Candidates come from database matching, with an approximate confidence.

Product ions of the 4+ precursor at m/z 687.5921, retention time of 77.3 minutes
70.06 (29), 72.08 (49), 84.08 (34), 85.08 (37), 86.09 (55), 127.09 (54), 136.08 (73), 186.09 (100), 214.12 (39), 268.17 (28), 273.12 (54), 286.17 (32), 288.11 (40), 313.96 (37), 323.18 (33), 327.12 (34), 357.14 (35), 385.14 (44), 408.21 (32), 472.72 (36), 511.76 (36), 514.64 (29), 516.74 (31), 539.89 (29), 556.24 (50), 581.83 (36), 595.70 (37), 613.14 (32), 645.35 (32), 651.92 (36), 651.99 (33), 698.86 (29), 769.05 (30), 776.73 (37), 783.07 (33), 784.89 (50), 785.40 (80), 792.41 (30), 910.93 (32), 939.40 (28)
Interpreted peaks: y14++ (698.86), y16++ +GD (784.89), b2+ +AN (186.09), b3+ +S (273.12), y10-H2O++ (511.76), b4-NH3+ (385.14), b6-H2O+ (556.24), immonium V (72.08), immonium K-NH3 (84.08), immonium L/I (86.09), immonium Y (136.08), y16++ isotope (785.40)
Candidate: ANSEATLGTYK(carb)GDATLAEGAAESLHVK
Probability: 20%
Lower-ranked matches: ANSEATLGTYKGDATLAEGAAESLHVK(carb) (5%)
The site of the modification is ambiguous.
Neutral mass: 2746.339 Da

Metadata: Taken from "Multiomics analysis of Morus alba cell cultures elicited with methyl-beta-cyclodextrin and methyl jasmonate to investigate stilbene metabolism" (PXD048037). Sample source (organism): Morus alba. Conditions of this sample: material: suspension culture cells; extract: total protein, phenol extraction, tryptic digest. Enzyme: trypsin. Note that the data were acquired on 6550 iFunnel Q-TOF LC/MS with CID fragmentation.